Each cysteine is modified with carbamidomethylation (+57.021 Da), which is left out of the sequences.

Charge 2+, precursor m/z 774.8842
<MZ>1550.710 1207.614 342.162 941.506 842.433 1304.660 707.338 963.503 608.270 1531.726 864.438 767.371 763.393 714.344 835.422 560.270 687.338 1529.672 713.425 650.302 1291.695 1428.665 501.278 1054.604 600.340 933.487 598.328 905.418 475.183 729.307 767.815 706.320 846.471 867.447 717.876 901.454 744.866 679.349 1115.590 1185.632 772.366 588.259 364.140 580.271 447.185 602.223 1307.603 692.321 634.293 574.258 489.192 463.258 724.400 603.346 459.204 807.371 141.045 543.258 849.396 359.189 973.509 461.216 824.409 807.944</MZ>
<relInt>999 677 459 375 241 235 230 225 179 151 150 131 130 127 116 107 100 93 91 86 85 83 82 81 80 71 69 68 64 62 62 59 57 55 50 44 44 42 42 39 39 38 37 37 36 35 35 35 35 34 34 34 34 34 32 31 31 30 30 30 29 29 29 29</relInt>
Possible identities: {"FSEMLVKPFQPPE": "very high, 99%"}
Formula: C73H109N15O20S
Precursor mass error: -10.0 ppm
Intensity explained: 41%
Order not fixed by the main ion series: F1-E3, P8-Q10, P12-E13
Fragment assignments: y3 342.162, internal KPFQ 501.278, b5 608.270, b6 707.338, y6 714.344, y7-H2O 824.409, b7 835.422, y7 842.433, y8 941.506, y9 1054.604, y10 1185.632, b10 1207.614, b11 1304.660

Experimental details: The sample was sourced from Periconia digitata. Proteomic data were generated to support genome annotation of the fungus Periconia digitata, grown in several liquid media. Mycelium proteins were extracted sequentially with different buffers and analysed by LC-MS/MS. The protease here was trypsin. For these measurements the instrument was timsTOF Pro.